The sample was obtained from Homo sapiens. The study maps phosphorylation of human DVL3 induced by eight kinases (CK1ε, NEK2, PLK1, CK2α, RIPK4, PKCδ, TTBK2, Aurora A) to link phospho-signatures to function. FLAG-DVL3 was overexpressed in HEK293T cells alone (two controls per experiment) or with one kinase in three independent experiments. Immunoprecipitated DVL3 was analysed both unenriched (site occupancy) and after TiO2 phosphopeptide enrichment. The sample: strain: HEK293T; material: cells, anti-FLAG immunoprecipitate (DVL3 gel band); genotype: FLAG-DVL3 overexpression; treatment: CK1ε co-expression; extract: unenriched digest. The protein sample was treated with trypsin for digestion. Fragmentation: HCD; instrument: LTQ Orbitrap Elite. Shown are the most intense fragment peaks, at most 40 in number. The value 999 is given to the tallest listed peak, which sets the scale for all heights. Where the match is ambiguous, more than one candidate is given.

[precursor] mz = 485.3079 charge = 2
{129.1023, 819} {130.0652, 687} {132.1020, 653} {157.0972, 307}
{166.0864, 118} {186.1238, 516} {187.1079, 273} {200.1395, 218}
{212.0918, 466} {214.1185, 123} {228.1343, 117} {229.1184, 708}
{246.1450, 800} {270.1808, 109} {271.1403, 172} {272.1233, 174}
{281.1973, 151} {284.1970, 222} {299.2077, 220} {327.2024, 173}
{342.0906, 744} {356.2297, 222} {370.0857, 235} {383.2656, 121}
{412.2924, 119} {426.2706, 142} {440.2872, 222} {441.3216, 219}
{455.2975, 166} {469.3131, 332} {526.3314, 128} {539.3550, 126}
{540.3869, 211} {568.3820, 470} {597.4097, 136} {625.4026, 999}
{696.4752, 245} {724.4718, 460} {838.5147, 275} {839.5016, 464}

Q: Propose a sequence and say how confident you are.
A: GKLGLVGVNL
Probability correct: 0.99

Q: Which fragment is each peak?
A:
| m/z | ion |
|---|---|
| 625.4026 | b7 |
| 129.1023 | internal VG-CO |
| 246.1450 | y2 |
| 229.1184 | y2-NH3 |
| 132.1020 | y1 |
| 186.1238 | b2 |
| 568.3820 | b6 |
| 724.4718 | b8 |
| 469.3131 | b5 |
| 157.0972 | internal VG |
| 838.5147 | b9 |
| 696.4752 | a8 |
| 356.2297 | b4 |
| 284.1970 | internal LGL |
| 299.2077 | b3 |
| 441.3216 | a5 |
| 540.3869 | a6 |
| 327.2024 | y3-H2O |
| 271.1403 | internal GVN |
| 281.1973 | b3-H2O |
| 597.4097 | a7 |
| 214.1185 | internal VN |
| 383.2656 | internal LGLV |
| 412.2924 | internal KLGL |
| 228.1343 | y2-H2O |
| 270.1808 | internal GLV |

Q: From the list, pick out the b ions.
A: b2, b3, b4, b5, b6, b7, b8 and b9.